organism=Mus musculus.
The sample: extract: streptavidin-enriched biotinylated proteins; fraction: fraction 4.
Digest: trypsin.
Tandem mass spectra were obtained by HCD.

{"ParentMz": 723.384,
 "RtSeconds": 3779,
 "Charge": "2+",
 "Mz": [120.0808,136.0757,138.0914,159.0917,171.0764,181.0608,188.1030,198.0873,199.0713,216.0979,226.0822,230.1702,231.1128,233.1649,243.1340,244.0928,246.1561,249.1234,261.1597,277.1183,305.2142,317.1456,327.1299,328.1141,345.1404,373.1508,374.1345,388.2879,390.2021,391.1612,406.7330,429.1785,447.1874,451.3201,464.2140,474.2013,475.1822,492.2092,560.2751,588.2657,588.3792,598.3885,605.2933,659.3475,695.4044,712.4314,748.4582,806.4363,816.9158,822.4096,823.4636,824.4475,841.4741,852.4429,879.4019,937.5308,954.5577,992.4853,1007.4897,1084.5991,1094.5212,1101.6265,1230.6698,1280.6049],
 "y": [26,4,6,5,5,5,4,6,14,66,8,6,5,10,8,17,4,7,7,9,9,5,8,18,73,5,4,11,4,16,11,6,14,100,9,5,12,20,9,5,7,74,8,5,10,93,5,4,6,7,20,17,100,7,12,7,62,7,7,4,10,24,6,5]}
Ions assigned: 451.3201 = y(1), 598.3885 = y(2), 712.4314 = y(3), 841.4741 = y(4), 954.5577 = y(5), 1101.6265 = y(6), 1230.6698 = y(7), 216.0979 = b(2), 345.1404 = b(3), 492.2092 = b(4), 605.2933 = b(5), 695.4044 = y(3)-NH3, 823.4636 = y(4)-H2O, 824.4475 = y(4)-NH3, 937.5308 = y(5)-NH3, 1084.5991 = y(6)-NH3, 198.0873 = b(2)-H2O, 199.0713 = b(2)-NH3, 327.1299 = b(3)-H2O, 328.1141 = b(3)-NH3, 474.2013 = b(4)-H2O, 475.1822 = b(4)-NH3, 588.2657 = b(5)-NH3, 188.1030 = a(2), 317.1456 = a(3), 464.2140 = a(4), 226.0822 = internal-NE-H2O, 233.1649 = internal-FL-CO, 243.1340 = internal-LE, 244.0928 = internal-NE, 249.1234 = internal-EF-CO, 261.1597 = internal-FL, 277.1183 = internal-EF, 373.1508 = internal-NEF-H2O, 390.2021 = internal-EFL, 391.1612 = internal-NEF, 120.0808 = imm. F, 305.2142 = tag ion
Candidates, best first:
#1 TNEFLENFK(tmtpro) (near certain)
Modified residues: a TMTpro tag on K9 | Formula: C60[13C]7H101N13[15N]2O20 | Calculated mass: 1444.7523 Da | Backbone bonds with an ion: 7 of 8 | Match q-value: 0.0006 | Source protein: Protein NipSnap homolog 3B (Nipsnap3b, Q9CQE1) | Organism: Mus musculus | Measured neutral mass: 1444.753 Da | Stretches of unproven order: T1-N2